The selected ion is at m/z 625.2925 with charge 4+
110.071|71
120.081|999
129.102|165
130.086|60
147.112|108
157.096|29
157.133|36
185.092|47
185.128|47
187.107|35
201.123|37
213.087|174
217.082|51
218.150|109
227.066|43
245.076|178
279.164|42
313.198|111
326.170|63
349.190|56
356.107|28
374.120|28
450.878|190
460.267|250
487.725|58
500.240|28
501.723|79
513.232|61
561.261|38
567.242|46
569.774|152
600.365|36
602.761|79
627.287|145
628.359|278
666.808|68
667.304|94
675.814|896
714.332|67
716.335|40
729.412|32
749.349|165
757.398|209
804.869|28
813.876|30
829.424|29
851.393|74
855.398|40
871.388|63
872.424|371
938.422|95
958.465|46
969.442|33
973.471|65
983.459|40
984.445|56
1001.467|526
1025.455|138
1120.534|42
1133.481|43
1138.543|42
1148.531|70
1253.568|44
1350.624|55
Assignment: (+43.01)-LRFPAEDEFPDLSSHNNHMAK (good)
Elemental formula: C108H160N32O35S
Calculated monoisotopic mass: 2497.1445 Da
Cleavages seen: 18 of 20
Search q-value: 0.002
Organism: Mus musculus
Neutral mass: 2497.141 Da
Peak annotations:
Imm-F 120.08
y12(2+) 675.81
b8 1001.47
b7 872.42
b5 628.36
b3 460.27
b6 757.40
y12(3+) 450.88
internal-ED 245.08
internal-PD 213.09
a1 129.10
y13(2+) 749.35
y10(2+) 569.77
y11(2+) 627.29
y9 1025.46
b2 313.20
y2 218.15
y1 147.11
y8 938.42
y12-NH3(2+) 667.30
y7 851.39
Imm-H 110.07
b9 1148.53
y12-H2O(2+) 666.81
y6 714.33
a8 973.47
internal-PDL 326.17
y15(2+) 871.39
y9(2+) 513.23
y1-NH3 130.09
b8-NH3 984.45
y3 349.19
y12 1350.62
internal-ED-CO 217.08
internal-PD-CO 185.09
y11 1253.57
internal-ED-H2O 227.07
y10-H2O 1120.53
y10 1138.54
b4(2+) 279.16
b7-NH3 855.40
b8-H2O 983.46
y10-NH3(2+) 561.26
y2-NH3 201.12
a5 600.37
y14(2+) 813.88
b1 157.10
internal-EDE-H2O 356.11
internal-EDE 374.12
y14-H2O(2+) 804.87

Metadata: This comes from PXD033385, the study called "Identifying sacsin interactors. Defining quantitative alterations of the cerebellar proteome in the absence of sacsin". The study covers Homo sapiens and Mus musculus. Conditions of this sample: strain: C57BL/6; material: cerebellum; genotype: wild type; extract: whole tissue lysate (8 M urea); method: Orbitrap Exploris 480. Cleaved with trypsin. Fragmentation technique: HCD.